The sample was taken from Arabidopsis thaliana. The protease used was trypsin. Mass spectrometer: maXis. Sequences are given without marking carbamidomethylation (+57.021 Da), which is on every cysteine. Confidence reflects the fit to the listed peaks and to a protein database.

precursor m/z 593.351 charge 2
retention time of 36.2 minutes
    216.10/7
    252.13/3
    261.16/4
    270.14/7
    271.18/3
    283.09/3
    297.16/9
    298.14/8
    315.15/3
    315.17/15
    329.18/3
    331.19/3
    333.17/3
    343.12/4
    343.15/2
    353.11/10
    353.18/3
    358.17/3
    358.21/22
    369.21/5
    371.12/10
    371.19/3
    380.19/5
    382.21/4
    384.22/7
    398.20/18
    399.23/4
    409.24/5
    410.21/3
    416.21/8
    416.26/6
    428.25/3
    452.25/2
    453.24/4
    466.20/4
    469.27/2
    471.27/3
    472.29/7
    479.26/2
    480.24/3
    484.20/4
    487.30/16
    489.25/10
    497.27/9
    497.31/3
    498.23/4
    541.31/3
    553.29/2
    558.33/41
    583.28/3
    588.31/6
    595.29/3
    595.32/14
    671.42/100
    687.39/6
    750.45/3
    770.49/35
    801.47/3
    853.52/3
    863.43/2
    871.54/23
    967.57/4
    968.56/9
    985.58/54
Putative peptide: TVNTVLAAQLR - 99%
Monoisotopic mass: 1184.6877 Da
Intensity explained: 66%
Identified fragments: 416.26 -> y3, 487.30 -> y4, 558.33 -> y5, 671.42 -> y6, 770.49 -> y7, 871.54 -> y8, 985.58 -> y9, 315.17 -> b3, 416.21 -> b4, 271.18 -> y2-NH3, 399.23 -> y3-NH3, 541.31 -> y5-NH3, 853.52 -> y8-H2O, 967.57 -> y9-H2O, 968.56 -> y9-NH3, 297.16 -> b3-H2O, 298.14 -> b3-NH3, 398.20 -> b4-H2O, 497.27 -> b5-H2O, 216.10 -> internal-NT, 384.22 -> internal-LAAQ, 428.25 -> internal-NTVL